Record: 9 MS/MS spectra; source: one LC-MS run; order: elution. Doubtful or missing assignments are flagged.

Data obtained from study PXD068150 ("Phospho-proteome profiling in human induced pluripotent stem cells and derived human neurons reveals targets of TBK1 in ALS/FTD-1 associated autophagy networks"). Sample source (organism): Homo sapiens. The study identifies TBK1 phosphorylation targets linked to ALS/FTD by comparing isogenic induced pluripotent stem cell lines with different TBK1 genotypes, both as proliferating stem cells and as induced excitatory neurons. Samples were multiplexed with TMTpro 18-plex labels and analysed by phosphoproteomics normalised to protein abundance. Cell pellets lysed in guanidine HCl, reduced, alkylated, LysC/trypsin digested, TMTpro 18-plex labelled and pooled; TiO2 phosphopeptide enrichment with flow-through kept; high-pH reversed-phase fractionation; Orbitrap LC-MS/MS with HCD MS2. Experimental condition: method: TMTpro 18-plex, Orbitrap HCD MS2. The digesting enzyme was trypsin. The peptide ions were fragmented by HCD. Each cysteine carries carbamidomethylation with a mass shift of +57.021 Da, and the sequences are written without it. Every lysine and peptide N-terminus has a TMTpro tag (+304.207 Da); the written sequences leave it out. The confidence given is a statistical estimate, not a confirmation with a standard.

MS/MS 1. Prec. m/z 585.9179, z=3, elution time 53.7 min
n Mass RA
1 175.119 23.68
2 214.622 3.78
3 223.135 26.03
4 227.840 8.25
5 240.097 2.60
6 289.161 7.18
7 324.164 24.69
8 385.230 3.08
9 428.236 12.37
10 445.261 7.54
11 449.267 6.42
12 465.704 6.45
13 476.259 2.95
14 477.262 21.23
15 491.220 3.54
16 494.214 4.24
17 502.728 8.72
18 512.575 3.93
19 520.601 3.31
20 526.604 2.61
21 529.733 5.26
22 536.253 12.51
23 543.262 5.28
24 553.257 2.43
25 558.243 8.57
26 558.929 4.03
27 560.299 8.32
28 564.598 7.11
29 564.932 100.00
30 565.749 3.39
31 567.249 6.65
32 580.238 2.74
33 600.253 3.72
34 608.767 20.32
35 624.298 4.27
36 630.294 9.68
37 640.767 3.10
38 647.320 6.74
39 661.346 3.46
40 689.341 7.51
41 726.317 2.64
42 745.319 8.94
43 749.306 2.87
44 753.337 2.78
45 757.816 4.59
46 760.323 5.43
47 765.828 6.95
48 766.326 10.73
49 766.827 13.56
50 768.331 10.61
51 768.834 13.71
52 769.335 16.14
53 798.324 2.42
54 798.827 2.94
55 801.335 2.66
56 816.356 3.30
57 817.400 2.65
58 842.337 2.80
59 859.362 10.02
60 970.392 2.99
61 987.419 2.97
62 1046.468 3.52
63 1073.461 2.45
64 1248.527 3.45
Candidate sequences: unidentified

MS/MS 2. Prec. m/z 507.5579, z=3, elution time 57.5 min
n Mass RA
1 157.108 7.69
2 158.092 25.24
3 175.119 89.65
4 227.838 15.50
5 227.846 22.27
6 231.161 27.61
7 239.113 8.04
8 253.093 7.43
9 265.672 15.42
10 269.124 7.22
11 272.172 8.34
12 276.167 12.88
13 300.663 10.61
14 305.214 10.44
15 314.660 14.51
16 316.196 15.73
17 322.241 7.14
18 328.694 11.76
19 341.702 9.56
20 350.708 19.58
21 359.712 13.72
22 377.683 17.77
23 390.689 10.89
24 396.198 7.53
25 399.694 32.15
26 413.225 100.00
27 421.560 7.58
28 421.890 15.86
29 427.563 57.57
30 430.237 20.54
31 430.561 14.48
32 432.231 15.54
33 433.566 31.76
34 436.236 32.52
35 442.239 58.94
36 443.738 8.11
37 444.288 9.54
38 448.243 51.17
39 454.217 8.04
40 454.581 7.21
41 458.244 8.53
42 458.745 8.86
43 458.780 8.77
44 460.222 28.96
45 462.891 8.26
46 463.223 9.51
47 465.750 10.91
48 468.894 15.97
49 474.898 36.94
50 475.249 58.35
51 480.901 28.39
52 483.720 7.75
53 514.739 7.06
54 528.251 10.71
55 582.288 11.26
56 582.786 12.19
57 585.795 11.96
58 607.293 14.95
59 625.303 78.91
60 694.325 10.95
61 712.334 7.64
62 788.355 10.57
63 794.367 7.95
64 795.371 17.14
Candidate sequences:
1) RS(ph)TS(ph)PDHTR - near certain
Formula: C49[13C]7H96N18[15N]2O25P2; Share of listed intensity explained: 41%; Taxon: Homo sapiens; Stretches of unproven order: T3-S4
Fragment ions:
| m/z | ion |
|---|---|
| 175.119 | y1 |
| 276.167 | y2 |
| 413.225 | y3 |
| 528.251 | y4 |
| 625.303 | y5 |
| 231.161 | b1^2+ |
| 314.660 | b2^2+ |
| 157.108 | y1-H2O |
| 158.092 | y1-NH3 |
| 396.198 | y3-NH3 |
| 607.293 | y5-H2O |
| 694.325 | y6-H3PO4 |
| 795.371 | y7-H3PO4 |
| 265.672 | b2-H3PO4^2+ |
| 712.334 | b3-NH3 |
| 316.196 | b3-H3PO4^2+ |
| 399.694 | b4-H3PO4^2+ |
| 474.898 | prec-H3PO4^3+ |
| 305.214 | intact tag |

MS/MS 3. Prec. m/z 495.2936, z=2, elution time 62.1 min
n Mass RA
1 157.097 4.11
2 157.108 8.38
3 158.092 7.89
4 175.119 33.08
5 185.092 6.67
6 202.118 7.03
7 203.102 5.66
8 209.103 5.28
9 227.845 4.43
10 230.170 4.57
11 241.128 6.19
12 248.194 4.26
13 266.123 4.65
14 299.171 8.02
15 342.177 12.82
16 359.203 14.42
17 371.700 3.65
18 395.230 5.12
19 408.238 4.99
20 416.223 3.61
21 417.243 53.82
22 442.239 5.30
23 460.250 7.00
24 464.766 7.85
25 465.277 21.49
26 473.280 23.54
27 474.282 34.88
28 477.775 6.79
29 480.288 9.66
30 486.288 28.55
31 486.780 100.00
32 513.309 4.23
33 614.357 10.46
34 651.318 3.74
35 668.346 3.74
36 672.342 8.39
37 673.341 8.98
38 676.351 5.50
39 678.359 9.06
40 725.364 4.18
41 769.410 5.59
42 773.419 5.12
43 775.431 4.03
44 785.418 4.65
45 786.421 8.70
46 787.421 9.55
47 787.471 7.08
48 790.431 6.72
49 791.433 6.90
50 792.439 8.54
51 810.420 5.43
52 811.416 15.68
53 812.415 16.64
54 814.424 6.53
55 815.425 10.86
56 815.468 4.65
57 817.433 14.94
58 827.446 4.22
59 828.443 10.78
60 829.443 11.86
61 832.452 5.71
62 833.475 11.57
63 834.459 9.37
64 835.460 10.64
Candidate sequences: no confident match

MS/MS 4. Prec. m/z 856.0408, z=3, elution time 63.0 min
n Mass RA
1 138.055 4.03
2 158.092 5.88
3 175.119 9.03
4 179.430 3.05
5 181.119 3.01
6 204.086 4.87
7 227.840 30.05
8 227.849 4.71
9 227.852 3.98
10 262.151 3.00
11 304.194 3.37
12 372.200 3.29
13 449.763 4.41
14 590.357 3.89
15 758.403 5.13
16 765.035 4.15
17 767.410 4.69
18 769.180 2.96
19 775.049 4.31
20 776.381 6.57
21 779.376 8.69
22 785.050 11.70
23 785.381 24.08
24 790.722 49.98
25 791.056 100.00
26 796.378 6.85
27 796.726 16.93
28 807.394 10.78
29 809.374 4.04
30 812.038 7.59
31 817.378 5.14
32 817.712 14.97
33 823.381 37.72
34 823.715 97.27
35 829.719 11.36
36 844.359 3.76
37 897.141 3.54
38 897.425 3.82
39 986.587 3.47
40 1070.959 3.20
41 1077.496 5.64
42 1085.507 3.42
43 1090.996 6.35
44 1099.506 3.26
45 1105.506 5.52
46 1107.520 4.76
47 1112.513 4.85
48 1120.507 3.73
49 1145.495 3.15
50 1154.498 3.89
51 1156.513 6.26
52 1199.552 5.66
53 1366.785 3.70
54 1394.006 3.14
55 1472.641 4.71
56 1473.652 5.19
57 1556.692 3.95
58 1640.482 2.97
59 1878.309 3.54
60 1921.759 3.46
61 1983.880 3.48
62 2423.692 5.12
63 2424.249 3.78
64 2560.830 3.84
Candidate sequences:
1) ERS(ph)RT(ph)GSESSQTGTSTTSSR - toss-up
2) ERS(ph)RTGS(ph)ESSQTGTSTTSSR - long shot
3) ERSRT(ph)GS(ph)ESSQTGTSTTSSR - long shot
Fragment ions (first sequence):
| m/z | ion |
|---|---|
| 175.119 | y1 |
| 262.151 | y2 |
| 796.378 | y8 |
| 897.425 | y9 |
| 1112.513 | y11 |
| 1199.552 | y12 |
| 1472.641 | y15 |
| 590.357 | b2 |
| 158.092 | y1-NH3 |
| 823.381 | prec-H3PO4^3+ |
| 823.715 | prec-H3PO4^3+ isotope |
| 1473.652 | y15 isotope |

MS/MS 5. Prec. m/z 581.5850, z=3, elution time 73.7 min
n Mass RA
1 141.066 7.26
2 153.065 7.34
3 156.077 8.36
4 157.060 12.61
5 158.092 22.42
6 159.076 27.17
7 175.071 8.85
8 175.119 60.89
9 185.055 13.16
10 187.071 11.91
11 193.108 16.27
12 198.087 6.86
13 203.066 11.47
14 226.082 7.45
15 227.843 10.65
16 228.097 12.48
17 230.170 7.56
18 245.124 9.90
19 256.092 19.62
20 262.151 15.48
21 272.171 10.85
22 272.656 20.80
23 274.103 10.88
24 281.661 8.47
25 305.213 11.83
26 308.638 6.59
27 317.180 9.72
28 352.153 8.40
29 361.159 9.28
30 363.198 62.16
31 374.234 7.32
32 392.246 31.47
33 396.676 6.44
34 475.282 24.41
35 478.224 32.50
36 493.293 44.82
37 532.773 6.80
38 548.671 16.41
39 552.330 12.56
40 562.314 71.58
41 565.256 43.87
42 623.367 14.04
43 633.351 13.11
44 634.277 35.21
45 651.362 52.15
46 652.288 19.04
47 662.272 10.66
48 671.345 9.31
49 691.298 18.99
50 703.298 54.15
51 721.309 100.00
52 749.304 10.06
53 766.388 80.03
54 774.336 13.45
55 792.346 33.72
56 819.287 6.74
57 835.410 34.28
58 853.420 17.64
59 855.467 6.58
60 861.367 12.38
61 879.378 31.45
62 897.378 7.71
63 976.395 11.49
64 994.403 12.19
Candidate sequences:
1) STSADSAS(ph)SSDTSR - toss-up
2) STSADSASS(ph)SDTSR - long shot
Taxon: Homo sapiens
Fragment ions (first sequence):
| m/z | ion |
|---|---|
| 175.119 | y1 |
| 262.151 | y2 |
| 363.198 | y3 |
| 478.224 | y4 |
| 565.256 | y5 |
| 652.288 | y6 |
| 819.287 | y7 |
| 392.246 | b1 |
| 493.293 | b2 |
| 651.362 | b4 |
| 766.388 | b5 |
| 853.420 | b6 |
| 158.092 | y1-NH3 |
| 245.124 | y2-NH3 |
| 634.277 | y6-H2O |
| 721.309 | y7-H3PO4 |
| 361.159 | y7-H3PO4^2+ |
| 792.346 | y8-H3PO4 |
| 396.676 | y8-H3PO4^2+ |
| 879.378 | y9-H3PO4 |
| 994.403 | y10-H3PO4 |
| 475.282 | b2-H2O |
| 562.314 | b3-H2O |
| 633.351 | b4-H2O |
| 835.410 | b6-H2O |
| 552.330 | a3 |
| 623.367 | a4 |
| 141.066 | int SA-H2O |
| 157.060 | int SS-H2O |
| 159.076 | int SA |
| 175.071 | int SS |
| 185.055 | int DS-H2O |
| 187.071 | int AD |
| 203.066 | int DS |
| 256.092 | int SAD-H2O |
| 274.103 | int SAD |
| 305.213 | intact tag |

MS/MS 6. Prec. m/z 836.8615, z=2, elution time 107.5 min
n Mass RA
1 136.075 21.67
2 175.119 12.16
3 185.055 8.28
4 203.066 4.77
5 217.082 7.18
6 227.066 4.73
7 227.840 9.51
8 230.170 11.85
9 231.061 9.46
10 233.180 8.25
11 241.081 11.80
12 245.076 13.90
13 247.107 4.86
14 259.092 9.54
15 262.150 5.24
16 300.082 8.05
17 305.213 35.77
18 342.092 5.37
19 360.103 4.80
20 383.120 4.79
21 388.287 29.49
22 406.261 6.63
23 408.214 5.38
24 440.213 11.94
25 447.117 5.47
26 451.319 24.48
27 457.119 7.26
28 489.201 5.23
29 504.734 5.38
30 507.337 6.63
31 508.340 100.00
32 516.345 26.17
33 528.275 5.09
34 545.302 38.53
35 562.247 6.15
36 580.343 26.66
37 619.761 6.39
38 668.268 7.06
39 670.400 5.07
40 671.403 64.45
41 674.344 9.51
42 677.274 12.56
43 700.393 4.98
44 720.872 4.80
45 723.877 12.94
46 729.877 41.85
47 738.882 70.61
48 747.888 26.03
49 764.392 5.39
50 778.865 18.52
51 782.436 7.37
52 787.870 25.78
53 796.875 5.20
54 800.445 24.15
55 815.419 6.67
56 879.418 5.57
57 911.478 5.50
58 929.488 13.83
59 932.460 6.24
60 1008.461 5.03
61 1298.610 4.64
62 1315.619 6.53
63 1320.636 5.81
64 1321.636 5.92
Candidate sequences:
1) TAS(ph)S(ph)STEPSVSR - long shot
2) TAS(ph)SS(ph)TEPSVSR - long shot
3) TASS(ph)S(ph)TEPSVSR - long shot
4) TAS(ph)SST(ph)EPSVSR - long shot
Fragment ions (first sequence):
| m/z | ion |
|---|---|
| 175.119 | y1 |
| 262.150 | y2 |
| 545.302 | y5 |
| 674.344 | y6 |
| 406.261 | b1 |
| 528.275 | y5-NH3 |
| 787.870 | prec-H3PO4^2+ |
| 305.213 | intact tag |

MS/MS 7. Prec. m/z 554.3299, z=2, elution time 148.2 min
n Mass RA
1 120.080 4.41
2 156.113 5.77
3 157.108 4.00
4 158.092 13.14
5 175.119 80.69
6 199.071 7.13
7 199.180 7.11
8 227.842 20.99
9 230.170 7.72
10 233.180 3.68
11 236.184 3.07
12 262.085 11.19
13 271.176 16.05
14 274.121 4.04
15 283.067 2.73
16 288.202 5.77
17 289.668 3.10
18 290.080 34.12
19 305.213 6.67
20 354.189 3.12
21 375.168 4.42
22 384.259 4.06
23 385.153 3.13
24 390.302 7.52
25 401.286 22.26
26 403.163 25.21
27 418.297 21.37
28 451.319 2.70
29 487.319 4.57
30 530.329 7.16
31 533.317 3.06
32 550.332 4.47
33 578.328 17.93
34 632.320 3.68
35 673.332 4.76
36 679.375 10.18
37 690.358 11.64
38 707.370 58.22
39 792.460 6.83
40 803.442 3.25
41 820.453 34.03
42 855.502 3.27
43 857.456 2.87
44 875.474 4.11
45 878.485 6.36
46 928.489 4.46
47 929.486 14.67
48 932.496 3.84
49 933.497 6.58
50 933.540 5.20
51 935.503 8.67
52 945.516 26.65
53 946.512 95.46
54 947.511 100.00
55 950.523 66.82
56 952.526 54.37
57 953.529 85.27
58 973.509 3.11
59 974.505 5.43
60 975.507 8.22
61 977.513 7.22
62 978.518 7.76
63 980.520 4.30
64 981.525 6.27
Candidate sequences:
1) AMAEILR - toss-up
Fragment ions:
| m/z | ion |
|---|---|
| 175.119 | y1 |
| 288.202 | y2 |
| 401.286 | y3 |
| 530.329 | y4 |
| 578.328 | b3 |
| 707.370 | b4 |
| 820.453 | b5 |
| 933.540 | b6 |
| 157.108 | y1-H2O |
| 158.092 | y1-NH3 |
| 271.176 | y2-NH3 |
| 384.259 | y3-NH3 |
| 550.332 | a3 |
| 679.375 | a4 |
| 792.460 | a5 |
| 305.213 | intact tag |

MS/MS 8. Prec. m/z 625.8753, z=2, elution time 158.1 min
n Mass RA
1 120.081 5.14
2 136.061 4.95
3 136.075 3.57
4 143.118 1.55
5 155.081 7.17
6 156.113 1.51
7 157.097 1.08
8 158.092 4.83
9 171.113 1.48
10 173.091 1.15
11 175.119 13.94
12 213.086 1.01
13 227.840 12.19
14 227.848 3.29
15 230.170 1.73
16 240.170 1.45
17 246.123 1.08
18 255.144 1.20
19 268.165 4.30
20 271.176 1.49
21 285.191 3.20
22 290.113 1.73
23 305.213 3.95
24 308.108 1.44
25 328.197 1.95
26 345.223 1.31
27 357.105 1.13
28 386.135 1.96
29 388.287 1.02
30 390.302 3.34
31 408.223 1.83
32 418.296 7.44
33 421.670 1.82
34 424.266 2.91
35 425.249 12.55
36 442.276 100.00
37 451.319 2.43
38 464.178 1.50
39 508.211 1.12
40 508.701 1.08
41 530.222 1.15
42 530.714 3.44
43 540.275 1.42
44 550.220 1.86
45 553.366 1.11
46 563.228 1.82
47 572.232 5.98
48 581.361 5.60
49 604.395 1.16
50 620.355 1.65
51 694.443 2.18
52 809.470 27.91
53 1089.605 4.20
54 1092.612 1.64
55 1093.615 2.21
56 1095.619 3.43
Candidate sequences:
1) LYLDPGLR - very likely
Formula: C52[13C]7H96N12[15N]2O15; Share of listed intensity explained: 72%; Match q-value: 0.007; Taxon: Homo sapiens; Stretches of unproven order: G6-L7
Fragment ions:
| m/z | ion |
|---|---|
| 175.119 | y1 |
| 345.223 | y3 |
| 442.276 | y4 |
| 418.296 | b1 |
| 581.361 | b2 |
| 694.443 | b3 |
| 809.470 | b4 |
| 158.092 | y1-NH3 |
| 271.176 | y2-NH3 |
| 328.197 | y3-NH3 |
| 424.266 | y4-H2O |
| 425.249 | y4-NH3 |
| 540.275 | y5-NH3 |
| 408.223 | y7-H2O^2+ |
| 390.302 | a1 |
| 553.366 | a2 |
| 143.118 | int GL-CO |
| 155.081 | int PG |
| 171.113 | int GL |
| 213.086 | int DP |
| 268.165 | int PGL |
| 136.075 | Y immonium |
| 305.213 | intact tag |

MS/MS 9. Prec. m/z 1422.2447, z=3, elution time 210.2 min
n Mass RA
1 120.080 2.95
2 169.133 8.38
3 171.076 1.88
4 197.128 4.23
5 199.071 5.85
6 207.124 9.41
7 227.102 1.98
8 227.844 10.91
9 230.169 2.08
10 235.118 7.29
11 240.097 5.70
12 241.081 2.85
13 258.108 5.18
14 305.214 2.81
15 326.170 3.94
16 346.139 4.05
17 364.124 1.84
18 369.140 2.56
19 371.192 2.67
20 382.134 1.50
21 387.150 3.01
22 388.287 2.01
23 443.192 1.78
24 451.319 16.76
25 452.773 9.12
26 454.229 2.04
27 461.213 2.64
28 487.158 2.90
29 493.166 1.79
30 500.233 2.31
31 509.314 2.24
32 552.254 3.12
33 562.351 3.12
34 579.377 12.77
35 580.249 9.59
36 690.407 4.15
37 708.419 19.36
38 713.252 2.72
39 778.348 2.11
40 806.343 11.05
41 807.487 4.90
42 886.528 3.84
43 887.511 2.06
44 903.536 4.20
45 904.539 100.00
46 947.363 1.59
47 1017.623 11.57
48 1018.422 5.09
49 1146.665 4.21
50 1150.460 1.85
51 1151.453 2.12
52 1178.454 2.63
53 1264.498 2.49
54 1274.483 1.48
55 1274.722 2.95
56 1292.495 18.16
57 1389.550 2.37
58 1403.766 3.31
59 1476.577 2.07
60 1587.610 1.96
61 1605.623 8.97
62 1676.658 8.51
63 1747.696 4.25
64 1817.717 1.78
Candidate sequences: none found